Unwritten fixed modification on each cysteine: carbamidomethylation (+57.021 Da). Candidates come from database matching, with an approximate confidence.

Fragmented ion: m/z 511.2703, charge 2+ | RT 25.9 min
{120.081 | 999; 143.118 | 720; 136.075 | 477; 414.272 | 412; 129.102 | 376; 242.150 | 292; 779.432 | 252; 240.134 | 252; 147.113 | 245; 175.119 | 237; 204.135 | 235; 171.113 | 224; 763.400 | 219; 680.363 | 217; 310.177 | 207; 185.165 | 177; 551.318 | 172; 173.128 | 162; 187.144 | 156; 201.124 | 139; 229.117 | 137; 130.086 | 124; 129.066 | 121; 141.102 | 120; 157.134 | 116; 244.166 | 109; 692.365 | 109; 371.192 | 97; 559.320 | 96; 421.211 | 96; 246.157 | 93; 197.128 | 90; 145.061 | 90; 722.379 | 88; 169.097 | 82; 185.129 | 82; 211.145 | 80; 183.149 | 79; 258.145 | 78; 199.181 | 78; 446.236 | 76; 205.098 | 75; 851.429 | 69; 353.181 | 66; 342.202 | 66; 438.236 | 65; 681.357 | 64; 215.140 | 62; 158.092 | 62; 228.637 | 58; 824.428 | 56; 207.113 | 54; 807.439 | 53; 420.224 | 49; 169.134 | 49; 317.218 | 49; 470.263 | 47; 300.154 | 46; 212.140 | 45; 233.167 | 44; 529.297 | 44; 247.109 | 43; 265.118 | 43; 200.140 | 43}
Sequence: GLEYLAEAR
Conf.: confident
Modifications: none; Formula: C45H72N12O15; Calculated mass: 1020.5240 Da; Share of listed intensity explained: 24%; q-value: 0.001
Fragment assignments:
a2	143.118
immonium Y	136.075
y1	175.119
b2	171.113
y5	559.320
y2	246.157
y6	722.379
y4	446.236
y7	851.429
y6-NH3++	353.181
y1-NH3	158.092
b3	300.154

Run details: Proteolysis: trypsin. The spectra come from Q Exactive HF, and fragmentation was by HCD.